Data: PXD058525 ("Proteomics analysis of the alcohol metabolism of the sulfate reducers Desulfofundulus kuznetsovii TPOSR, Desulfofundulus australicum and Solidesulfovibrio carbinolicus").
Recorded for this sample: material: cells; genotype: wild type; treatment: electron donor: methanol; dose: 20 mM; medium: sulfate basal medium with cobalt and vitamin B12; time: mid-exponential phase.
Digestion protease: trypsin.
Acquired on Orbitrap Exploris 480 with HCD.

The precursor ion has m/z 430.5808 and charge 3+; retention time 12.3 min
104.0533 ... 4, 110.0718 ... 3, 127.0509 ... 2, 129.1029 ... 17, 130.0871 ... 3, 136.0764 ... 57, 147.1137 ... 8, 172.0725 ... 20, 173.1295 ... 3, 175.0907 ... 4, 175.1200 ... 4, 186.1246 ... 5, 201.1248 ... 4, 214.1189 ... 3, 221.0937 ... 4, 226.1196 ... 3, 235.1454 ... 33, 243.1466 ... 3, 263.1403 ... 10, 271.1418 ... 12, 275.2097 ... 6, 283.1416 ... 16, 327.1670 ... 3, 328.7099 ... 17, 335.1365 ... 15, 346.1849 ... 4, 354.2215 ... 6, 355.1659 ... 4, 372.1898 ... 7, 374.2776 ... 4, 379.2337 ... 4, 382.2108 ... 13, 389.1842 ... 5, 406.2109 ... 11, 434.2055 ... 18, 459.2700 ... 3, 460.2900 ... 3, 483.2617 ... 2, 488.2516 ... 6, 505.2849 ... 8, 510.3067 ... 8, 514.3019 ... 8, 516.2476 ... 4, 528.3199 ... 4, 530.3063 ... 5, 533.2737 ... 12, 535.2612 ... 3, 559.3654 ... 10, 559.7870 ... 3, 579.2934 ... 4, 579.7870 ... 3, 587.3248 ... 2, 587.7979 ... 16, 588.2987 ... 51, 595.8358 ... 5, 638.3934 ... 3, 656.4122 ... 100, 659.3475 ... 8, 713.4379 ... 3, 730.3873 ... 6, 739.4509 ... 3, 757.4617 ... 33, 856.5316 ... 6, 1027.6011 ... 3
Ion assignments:
y1: 147.1137
y2: 275.2097
y3: 374.2776
y5: 559.3654
y6: 656.4122
y6^2: 328.7099
y7: 757.4617
y7^2: 379.2337
y8: 856.5316
y10: 1027.6011
y10^2: 514.3019
y11^2: 595.8358
b2: 263.1403
b4: 434.2055
b5: 533.2737
y1-H2O: 129.1029
y1-NH3: 130.0871
y7-H2O: 739.4509
y11-NH3^2: 587.3248
b5-NH3: 516.2476
a2: 235.1454
a4: 406.2109
GN internal: 172.0725
VT-CO internal: 173.1295
NV-CO internal: 186.1246
VT internal: 201.1248
NV internal: 214.1189
YG internal: 221.0937
GNV internal: 271.1418
PGQ internal: 283.1416
YGN internal: 335.1365
GNVT internal: 372.1898
PGQV internal: 382.2108
PGQVK internal: 510.3067
Y immonium: 136.0764
Leading candidate: VYGNVTPGQVKK
Confidence: 0.99
Next best: nothing close
Mods: none | Theoretical neutral mass: 1288.7139 Da | Share of listed intensity explained: 73% | Backbone bonds with an ion: 9 of 11 | Order taken from the database: G3-N4, G8-Q9
Probable second peptide in the scan: MAEALGNR, charge 2, m/z 431.22; its peaks: y1 175.1200, y3 346.1849, y4 459.2700, y5 530.3063, y6 659.3475, y7 730.3873